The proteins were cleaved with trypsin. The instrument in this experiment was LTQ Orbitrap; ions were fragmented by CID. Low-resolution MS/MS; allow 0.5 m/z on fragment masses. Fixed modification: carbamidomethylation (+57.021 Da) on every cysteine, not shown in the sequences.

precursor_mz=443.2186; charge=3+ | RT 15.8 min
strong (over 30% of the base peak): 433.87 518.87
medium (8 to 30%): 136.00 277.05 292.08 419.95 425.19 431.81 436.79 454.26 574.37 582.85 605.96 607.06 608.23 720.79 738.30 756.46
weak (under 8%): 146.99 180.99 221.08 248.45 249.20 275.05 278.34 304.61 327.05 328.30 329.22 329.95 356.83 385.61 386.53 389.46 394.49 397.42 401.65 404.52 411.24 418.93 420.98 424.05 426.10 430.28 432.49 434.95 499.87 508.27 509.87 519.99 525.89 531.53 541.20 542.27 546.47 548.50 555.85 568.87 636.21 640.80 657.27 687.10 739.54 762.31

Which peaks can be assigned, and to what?
518.87 -> y(8)^2; 136.00 -> imm(Y); 454.26 -> y(7)^2; 608.23 -> y(4); 292.08 -> b(2); 582.85 -> y(9)^2

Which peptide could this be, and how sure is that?
YQEALDNYRR
Match confidence: 0.98
Other candidates: none

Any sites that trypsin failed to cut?
The peptide has 1, after R9.

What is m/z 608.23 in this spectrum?
m/z 608.23, ion y(4), the last 4 residues (NYRR), charge 1+.

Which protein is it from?
Type II and III secretion system protein (Amuc_1638, B2UM14), residues 60 to 69.

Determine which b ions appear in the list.
b2.